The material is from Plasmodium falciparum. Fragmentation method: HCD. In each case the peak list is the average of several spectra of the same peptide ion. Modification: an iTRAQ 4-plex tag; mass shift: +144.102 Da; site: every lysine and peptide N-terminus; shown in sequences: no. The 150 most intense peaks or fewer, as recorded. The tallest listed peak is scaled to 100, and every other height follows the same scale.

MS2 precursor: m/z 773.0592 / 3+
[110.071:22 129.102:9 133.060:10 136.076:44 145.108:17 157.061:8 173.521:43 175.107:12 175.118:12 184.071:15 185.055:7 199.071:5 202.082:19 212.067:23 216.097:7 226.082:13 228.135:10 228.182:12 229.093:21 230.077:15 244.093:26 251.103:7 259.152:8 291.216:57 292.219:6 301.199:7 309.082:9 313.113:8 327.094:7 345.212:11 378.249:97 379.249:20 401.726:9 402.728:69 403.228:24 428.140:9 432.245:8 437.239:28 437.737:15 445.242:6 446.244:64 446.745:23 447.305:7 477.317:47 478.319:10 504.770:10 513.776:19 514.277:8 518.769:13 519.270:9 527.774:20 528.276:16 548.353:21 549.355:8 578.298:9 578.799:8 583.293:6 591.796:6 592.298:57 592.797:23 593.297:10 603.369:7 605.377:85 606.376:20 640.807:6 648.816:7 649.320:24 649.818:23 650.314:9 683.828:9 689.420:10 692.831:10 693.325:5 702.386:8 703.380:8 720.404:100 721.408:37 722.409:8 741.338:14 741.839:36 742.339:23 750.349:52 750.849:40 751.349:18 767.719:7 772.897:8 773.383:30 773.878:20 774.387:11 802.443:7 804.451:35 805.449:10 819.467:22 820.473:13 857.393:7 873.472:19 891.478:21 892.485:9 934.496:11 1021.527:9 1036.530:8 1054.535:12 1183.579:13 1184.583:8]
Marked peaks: 136.076: imm(Y); 145.108: intact tag; 184.071: internal SN-H2O; 202.082: internal SN; 216.097: internal EN-CO; 226.082: internal EN-H2O; 228.135: internal GAV; 230.077: internal ND; 244.093: internal EN; 251.103: internal SY; 291.216: y1; 292.219: y1 isotope; 345.212: b4++; 378.249: y2; 379.249: y2 isotope; 402.728: b5++; 403.228: b5++ isotope; 437.239: b6-H2O++; 437.737: b6-H2O++ isotope; 446.244: b6++; 446.745: b6++ isotope; 477.317: y3; 478.319: y3 isotope; 518.769: b7-H2O++; 519.270: b7-H2O++ isotope; 527.774: b7++; 528.276: b7++ isotope; 548.353: y4; 549.355: y4 isotope; 583.293: b8-H2O++; 592.298: b8++; 592.797: b8++ isotope; 593.297: b8++ 2nd isotope; 605.377: y5; 606.376: y5 isotope; 640.807: b9-NH3++; 649.320: b9++; 649.818: b9++ isotope; 650.314: b9++ 2nd isotope; 683.828: b10-H2O++; 689.420: b4; 692.831: b10++; 693.325: b10++ isotope; 702.386: y6-NH3; 741.338: b11-H2O++; 741.839: b11-NH3++; 742.339: b11-NH3++ isotope; 750.349: b11++; 750.849: b11++ isotope; 751.349: b11++ 2nd isotope; 804.451: b5; 805.449: b5 isotope; 873.472: b6-H2O; 891.478: b6; 892.485: b6 isotope; 1036.530: b7-H2O; 1054.535: b7; 1183.579: b8; 1184.583: b8 isotope
Call: KASNDSYENSDVNGAVSK, high, 99%
Modifications: only the fixed ones; Calculated monoisotopic mass: 2316.1559 Da; Explained intensity: 68%; Backbone bonds with an ion: 13 of 17